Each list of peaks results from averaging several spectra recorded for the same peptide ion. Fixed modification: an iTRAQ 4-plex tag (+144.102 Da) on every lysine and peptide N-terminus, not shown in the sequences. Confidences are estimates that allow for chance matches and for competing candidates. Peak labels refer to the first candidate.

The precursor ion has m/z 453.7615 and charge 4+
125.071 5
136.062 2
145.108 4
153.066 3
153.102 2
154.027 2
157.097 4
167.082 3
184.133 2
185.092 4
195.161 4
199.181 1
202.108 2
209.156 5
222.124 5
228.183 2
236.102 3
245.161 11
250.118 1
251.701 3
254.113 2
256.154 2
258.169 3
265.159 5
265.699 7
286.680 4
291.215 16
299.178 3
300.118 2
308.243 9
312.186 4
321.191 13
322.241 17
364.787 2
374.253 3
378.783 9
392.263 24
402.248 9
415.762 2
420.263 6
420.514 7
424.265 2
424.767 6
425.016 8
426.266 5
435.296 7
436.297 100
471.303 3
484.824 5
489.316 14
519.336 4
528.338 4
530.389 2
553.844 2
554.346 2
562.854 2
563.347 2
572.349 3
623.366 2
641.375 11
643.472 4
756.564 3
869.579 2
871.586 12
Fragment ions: 291.22 -> y1, 392.26 -> y2, 489.32 -> y3, 245.16 -> y3^2+, 209.16 -> b1^2+, 530.39 -> b2, 265.70 -> b2^2+, 643.47 -> b3, 322.24 -> b3^2+, 756.56 -> b4, 378.78 -> b4^2+, 871.59 -> b5, 436.30 -> b5^2+, 484.82 -> b6^2+, 528.34 -> b7^2+, 374.25 -> y2-18, 471.30 -> y3-18, 572.35 -> y4-98, 286.68 -> y4-98^2+, 519.34 -> b7-18^2+, 562.85 -> b8-18^2+, 563.35 -> b8-17^2+, 157.10 -> internal PS-28, 167.08 -> internal PS-18, 185.09 -> internal PS, 300.12 -> internal DPS, 145.11 -> tag ion
Candidate: KLLLDPSST[Phospho]PTK [likely]; alternatively KLLLDPSS[Phospho]TPTK [unlikely]; alternatively KLLLDPS[Phospho]STPTK [unlikely]
The peaks do not settle the modification site.
Protein: Ragulator complex protein LAMTOR1 (Lamtor1, Q9CQ22); Position in protein: 20-31

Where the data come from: Organism of origin: Mus musculus. Fragmentation: HCD.